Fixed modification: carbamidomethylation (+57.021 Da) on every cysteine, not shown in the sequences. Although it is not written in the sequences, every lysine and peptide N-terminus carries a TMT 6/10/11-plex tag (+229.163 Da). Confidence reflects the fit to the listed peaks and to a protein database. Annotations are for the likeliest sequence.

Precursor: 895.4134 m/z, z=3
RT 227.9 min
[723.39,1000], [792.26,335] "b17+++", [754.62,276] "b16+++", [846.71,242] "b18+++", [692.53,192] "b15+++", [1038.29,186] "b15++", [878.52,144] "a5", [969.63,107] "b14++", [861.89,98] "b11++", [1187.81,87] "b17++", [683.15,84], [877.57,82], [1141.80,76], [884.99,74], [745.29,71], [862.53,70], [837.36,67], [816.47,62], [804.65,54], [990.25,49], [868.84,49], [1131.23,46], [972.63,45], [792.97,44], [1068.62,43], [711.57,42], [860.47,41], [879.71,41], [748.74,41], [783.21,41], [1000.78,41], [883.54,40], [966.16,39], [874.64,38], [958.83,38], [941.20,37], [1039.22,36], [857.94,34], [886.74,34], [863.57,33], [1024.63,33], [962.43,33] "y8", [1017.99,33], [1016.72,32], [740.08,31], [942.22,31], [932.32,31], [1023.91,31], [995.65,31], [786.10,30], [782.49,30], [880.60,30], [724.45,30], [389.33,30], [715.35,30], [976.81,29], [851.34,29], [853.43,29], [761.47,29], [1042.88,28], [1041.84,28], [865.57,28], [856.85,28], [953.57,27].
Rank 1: FREDELLCWEDSAGHWLYE
P(correct): 0.45

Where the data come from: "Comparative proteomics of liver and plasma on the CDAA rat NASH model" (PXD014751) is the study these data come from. The sample comes from Rattus norvegicus. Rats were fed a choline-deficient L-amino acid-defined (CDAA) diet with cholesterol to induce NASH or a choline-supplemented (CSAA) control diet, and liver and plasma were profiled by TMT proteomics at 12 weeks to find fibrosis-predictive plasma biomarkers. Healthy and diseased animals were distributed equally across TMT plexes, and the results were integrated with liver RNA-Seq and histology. Recorded for this sample: strain: Han Wistar (RjHan:WI); time: 12 weeks on diet; diet: CDAA and CSAA animals mixed in one TMT plex. Cleaved with trypsin. MS/MS on Orbitrap Fusion Lumos, fragmentation by CID. Fragment masses are of low resolution, good to about 0.5 m/z.